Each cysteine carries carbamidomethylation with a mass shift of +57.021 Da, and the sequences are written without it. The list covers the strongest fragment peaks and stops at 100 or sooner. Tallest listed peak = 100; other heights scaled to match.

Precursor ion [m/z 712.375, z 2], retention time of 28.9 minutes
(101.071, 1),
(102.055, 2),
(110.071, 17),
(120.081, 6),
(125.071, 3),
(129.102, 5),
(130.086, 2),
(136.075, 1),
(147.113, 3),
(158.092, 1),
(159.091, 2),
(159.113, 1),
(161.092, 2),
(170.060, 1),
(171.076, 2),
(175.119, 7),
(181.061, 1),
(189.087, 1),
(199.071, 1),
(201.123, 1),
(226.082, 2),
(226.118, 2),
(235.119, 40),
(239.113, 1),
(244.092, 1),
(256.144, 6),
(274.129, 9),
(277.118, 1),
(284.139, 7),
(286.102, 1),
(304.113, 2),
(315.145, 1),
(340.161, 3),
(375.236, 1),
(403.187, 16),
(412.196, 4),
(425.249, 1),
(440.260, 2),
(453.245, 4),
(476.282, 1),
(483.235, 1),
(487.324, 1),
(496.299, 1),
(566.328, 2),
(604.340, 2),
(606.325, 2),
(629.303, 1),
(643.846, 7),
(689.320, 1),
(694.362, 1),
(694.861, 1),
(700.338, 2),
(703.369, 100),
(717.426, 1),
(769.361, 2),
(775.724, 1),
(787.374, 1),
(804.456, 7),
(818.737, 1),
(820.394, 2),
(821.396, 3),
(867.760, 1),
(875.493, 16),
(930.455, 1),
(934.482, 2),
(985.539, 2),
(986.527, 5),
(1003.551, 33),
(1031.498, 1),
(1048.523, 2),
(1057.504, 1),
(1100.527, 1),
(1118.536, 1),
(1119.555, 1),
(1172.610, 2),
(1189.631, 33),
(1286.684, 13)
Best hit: HPWQASLQTSLR 0.99
Modifications: none
Calculated mass: 1422.7368 Da
Matched intensity: 80%
Backbone bonds with an ion: 10 of 11
Observed mass: 1422.735 Da
Residues the ladder does not order: S10-L11
Annotated peaks: 101.071 imm. Q; 110.071 imm. H; 158.092 y1-NH3; 159.091 imm. W; 161.092 int(TS-CO); 171.076 int(TS-H2O); 175.119 y1; 189.087 int(TS); 201.123 int(SL); 235.119 b2; 256.144 int(PW-CO); 284.139 int(PW); 315.145 int(WQ); 375.236 y3; 403.187 b3-H2O; 412.196 int(PWQ); 476.282 y4; 483.235 int(PWQA); 604.340 y5; 643.846 y11 2+; 689.320 b6-H2O; 703.369 precursor-H2O 2+; 717.426 y6; 804.456 y7; 875.493 y8; 930.455 b8-H2O; 985.539 y9-H2O; 986.527 y9-NH3; 1003.551 y9; 1031.498 b9-H2O; 1118.536 b10-H2O; 1172.610 y10-NH3; 1189.631 y10; 1286.684 y11

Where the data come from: The peptides come from proteins digested with trypsin. Spectra were acquired on Q Exactive HF-X.